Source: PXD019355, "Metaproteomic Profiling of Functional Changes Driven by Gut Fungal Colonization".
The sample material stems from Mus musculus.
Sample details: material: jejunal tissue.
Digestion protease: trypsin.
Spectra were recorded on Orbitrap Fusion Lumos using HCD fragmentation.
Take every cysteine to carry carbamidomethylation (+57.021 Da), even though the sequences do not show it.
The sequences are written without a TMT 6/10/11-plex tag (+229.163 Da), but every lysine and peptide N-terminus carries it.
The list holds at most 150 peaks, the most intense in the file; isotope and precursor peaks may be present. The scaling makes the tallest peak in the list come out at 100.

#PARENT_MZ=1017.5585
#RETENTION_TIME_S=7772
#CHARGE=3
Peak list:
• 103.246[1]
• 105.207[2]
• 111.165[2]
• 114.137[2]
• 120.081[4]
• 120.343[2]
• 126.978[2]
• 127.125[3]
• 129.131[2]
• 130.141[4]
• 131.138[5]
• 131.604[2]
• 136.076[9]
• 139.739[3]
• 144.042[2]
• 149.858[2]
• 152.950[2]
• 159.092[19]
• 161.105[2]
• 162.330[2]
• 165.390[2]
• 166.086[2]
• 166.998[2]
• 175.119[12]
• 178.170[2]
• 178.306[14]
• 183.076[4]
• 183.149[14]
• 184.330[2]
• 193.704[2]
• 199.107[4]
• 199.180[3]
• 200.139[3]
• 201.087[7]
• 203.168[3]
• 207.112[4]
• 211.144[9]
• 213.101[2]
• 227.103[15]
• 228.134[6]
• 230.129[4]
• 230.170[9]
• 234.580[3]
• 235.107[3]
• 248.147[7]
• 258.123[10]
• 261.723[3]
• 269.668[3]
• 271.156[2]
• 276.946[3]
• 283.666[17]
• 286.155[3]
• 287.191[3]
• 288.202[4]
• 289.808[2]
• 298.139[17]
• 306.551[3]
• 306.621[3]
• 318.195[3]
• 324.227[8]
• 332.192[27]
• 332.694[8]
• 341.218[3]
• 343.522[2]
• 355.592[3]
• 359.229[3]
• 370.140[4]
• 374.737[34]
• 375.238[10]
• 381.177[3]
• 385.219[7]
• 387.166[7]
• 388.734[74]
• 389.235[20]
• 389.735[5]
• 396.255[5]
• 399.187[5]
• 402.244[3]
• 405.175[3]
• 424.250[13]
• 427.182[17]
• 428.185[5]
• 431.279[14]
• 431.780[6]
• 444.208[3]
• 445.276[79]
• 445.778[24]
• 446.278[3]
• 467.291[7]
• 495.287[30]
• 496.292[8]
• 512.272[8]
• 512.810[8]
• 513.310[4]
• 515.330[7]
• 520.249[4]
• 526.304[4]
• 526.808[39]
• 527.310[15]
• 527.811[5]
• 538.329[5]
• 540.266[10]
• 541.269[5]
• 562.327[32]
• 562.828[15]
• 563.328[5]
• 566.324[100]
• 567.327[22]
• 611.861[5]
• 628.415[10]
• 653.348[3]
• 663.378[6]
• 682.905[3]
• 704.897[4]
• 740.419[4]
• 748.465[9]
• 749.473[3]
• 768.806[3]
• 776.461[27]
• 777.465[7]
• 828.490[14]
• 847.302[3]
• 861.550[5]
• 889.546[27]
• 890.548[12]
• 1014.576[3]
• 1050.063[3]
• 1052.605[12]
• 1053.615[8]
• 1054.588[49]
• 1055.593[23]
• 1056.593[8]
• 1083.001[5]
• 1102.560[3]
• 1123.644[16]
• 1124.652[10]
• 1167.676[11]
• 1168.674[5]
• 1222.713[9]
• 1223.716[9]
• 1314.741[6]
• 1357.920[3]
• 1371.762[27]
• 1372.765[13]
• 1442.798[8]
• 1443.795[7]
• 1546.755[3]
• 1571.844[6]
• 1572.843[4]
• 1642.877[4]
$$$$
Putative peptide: GHAAPILYAVWAEAGFLPEAELLNLR
How sure: very strong, 99%
Chemical formula: C141[13C]4H221N34[15N]O37; Mass error: -1.8 ppm; Explained intensity: 84%; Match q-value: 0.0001; Taxon: Mus musculus; Neutral mass: 3049.654 Da; Order not shown by the fragments: P18-E19, A20-E21
Explained peaks: y1 = 175.119, y2 = 288.202, y3 = 402.244, y4 = 515.330, y5 = 628.415, y7 = 828.490, y9 = 1054.588, y10 = 1167.676, y11 = 1314.741, y12 = 1371.762, y13 = 1442.798, y14 = 1571.844, y15 = 1642.877, b1 = 287.191, b2 = 424.250, b3 = 495.287, b3++ = 248.147, b4 = 566.324, b4++ = 283.666, b5 = 663.378, b5++ = 332.192, b6 = 776.461, b6++ = 388.734, b7 = 889.546, b7++ = 445.276, b8 = 1052.605, b8++ = 526.808, b9 = 1123.644, b9++ = 562.327, b10 = 1222.713, b10++ = 611.861, b11++ = 704.897, b12++ = 740.419, y3-NH3 = 385.219, a2 = 396.255, a3 = 467.291, a4 = 538.329, a6 = 748.465, a7 = 861.550, int. AE-H2O = 183.076, int. PI-CO = 183.149, int. PE-CO = 199.107, int. LN-CO = 200.139, int. AE = 201.087, int. YA-CO = 207.112, int. PI = 211.144, int. PE = 227.103, int. LN = 228.134, int. WA-CO = 230.129, int. YA = 235.107, int. WA = 258.123, int. VW = 286.155, int. PEA = 298.139, int. PIL = 324.227, int. LLN = 341.218, int. WAE = 387.166, int. EAGF = 405.175, int. PEAE = 427.182, int. PEAEL = 540.266, int. PEAELL = 653.348, imm. F = 120.081, imm. Y = 136.076, imm. W = 159.092, whole tag = 230.170, reporter = 127.125, reporter = 129.131, reporter = 130.141, reporter = 131.138, b5++ isotope = 332.694, b6++ isotope = 389.235, b6++ 2nd isotope = 389.735, int. PEAE isotope = 428.185, b7++ isotope = 445.778, b7++ 2nd isotope = 446.278, b3 isotope = 496.292, b8++ isotope = 527.310, b8++ 2nd isotope = 527.811, int. PEAEL isotope = 541.269, b9++ isotope = 562.828, b9++ 2nd isotope = 563.328, b4 isotope = 567.327, a6 isotope = 749.473, b6 isotope = 777.465, b7 isotope = 890.548, b8 isotope = 1053.615, y9 isotope = 1055.593, y9 2nd isotope = 1056.593, b9 isotope = 1124.652, y10 isotope = 1168.674, b10 isotope = 1223.716, y12 isotope = 1372.765, y13 isotope = 1443.795, y14 isotope = 1572.843